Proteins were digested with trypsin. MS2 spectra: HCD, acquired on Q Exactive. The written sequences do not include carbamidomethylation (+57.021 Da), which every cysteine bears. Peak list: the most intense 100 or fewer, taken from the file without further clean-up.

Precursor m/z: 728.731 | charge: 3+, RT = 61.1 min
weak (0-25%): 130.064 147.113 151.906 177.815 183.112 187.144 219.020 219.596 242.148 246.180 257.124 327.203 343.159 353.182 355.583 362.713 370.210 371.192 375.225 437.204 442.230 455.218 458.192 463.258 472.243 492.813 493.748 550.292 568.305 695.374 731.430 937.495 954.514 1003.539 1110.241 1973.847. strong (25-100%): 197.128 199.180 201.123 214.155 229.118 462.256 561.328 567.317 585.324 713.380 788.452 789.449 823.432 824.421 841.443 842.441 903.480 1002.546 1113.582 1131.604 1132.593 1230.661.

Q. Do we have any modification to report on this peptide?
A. No modification to report.

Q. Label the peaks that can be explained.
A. y_1 147.113; internal VE-CO 201.123; a_2 214.155; internal VE 229.118; b_2 242.148; y_2 246.180; internal QQ 257.124; internal GGIV 327.203; internal DGGI 343.159; b_3-H2O 353.182; internal LQQ 370.210; b_3 371.192; y_3 375.225; b_4-NH3 455.218; y_4 462.256; y_4 M+1 463.258; b_4 472.243; y_5 561.328; b_5-H2O 567.317; b_5-NH3 568.305; b_5 585.324; b_6-H2O 695.374; b_6 713.380; y_7 731.430; y_8 788.452; y_8 M+1 789.449; b_7-H2O 823.432; b_7-NH3 824.421; b_7 841.443; b_7 M+1 842.441; y_9 903.480; b_8-NH3 937.495; b_8 954.514; y_10 1002.546; y_11-H2O 1113.582; y_11 1131.604; y_12 1230.661

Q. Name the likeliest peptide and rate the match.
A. QIETLQQLVEVDGGIVSEVK (0.99)

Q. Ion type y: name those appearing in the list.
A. y1, y2, y3, y4, y5, y7, y8, y9, y10, y11 and y12.

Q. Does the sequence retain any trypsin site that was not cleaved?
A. Missed sites: 0.